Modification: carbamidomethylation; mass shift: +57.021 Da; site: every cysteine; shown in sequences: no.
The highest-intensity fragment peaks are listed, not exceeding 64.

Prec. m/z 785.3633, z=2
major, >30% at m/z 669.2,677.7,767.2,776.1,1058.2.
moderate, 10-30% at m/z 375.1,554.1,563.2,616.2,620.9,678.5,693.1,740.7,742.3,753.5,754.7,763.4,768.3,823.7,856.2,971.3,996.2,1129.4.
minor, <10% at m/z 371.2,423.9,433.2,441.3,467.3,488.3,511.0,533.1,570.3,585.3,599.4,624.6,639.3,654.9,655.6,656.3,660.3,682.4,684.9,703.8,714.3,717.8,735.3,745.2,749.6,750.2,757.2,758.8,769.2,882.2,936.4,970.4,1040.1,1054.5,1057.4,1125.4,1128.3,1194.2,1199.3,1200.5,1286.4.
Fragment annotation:
| m/z | ion |
|---|---|
| 682.4 | y6 |
| 856.2 | y8 +SS |
| 971.3 | y9 +D |
| 1058.2 | y10 +S |
| 1129.4 | y11 +A |
| 1200.5 | y12 +A |
| 693.1 | y14^2+ +GQ |
| 441.3 | b5 |
| 599.4 | b7 +AS |
| 714.3 | b8 +D |
| 1286.4 | b14 |
| 776.1 | parent-H2O^2+ |
Putative peptide: ALGQAASDSSGPEDMK[Label:13C(6)]
Certainty: 99%
Mods: a heavy SILAC label on K16; Elemental formula: C56[13C]6H102N18O27S; Calculated monoisotopic mass: 1568.7084 Da; Mass error: +2.3 ppm; Share of listed intensity explained: 26%; Backbone bonds with an ion: 8 of 15; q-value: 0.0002; Species: Mus musculus; Order taken from the database: A1-L2, G3-Q4, G11-D14, M15-K16

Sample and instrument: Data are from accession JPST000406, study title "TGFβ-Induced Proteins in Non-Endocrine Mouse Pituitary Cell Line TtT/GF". This sample is of Mus musculus origin. Recorded for this sample: strain: TtT/GF; material: cultured cells; silac mix: vehicle (light) and TGFβ (heavy); fraction: fraction 2. The peptides come from proteins digested with trypsin. Note that the instrument was LTQ Orbitrap. Expect fragment mass errors of up to 0.5 m/z.